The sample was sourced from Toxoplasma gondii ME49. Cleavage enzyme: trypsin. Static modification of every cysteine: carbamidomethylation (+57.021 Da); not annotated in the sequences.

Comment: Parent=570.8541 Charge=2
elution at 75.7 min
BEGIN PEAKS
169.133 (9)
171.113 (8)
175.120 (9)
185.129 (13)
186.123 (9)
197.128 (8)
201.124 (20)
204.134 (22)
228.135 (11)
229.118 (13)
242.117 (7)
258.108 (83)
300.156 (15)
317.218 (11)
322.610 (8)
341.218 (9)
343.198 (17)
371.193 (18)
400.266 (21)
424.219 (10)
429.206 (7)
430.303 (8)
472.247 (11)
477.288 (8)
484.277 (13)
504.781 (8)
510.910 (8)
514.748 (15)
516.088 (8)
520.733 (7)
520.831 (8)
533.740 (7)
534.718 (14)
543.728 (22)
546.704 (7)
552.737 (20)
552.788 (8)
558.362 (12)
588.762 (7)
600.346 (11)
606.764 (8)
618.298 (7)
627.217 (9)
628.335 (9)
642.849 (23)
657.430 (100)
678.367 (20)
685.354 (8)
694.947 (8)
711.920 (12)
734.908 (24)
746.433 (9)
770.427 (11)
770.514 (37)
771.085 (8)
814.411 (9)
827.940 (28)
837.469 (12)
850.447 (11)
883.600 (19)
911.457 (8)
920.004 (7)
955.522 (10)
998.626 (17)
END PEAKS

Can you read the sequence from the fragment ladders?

Since the precursor at m/z 570.8541 has charge 2+, its neutral mass is 1139.694 Da.

From the C-terminus, the y series, with water plus one proton (19.018) as its origin:
y2 204.134: +185.116 = a gap, perhaps G + K
y3 317.218: +113.084 = L/I
y4 430.303: +113.085 = L/I
y5 558.362: +128.059 = Q
y6 657.430: +99.068 = V
y7 770.514: +113.084 = L/I
y8 883.600: +113.086 = L/I
y9 998.626: +115.026 = D
From the last y ion to the intact peptide (MH+): 142.07 = tentatively A + A

Reading from the N-terminal end, the b series starts at a proton (1.007):
b? 258.108: +257.101 = a gap, perhaps A + W, or C(+57.02) + P, or E + Q
b? 371.193: +113.085 = L/I
b? 484.277: +113.084 = L/I

Result: (142.07 Da)DLLVQLL(185.116 Da), incomplete where a mass is shown. I and L are not distinguished.

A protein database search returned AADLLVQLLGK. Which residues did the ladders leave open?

AA weighs 142.074, for the gap of 142.07.
GK weighs 185.116, for the gap of 185.116.
Peptide mass: 1139.691 Da (calculated).

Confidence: 0.99
Ions assigned: 186.123 y2-H2O+, 204.134 y2+, 258.108 b3+, 300.156 ADL internal, 317.218 y3+, 341.218 LVQ internal, 343.198 a4+, 371.193 b4+, 430.303 y4+, 484.277 b5+, 558.362 y5+, 657.430 y6+, 770.514 y7+, 883.600 y8+, 998.626 y9+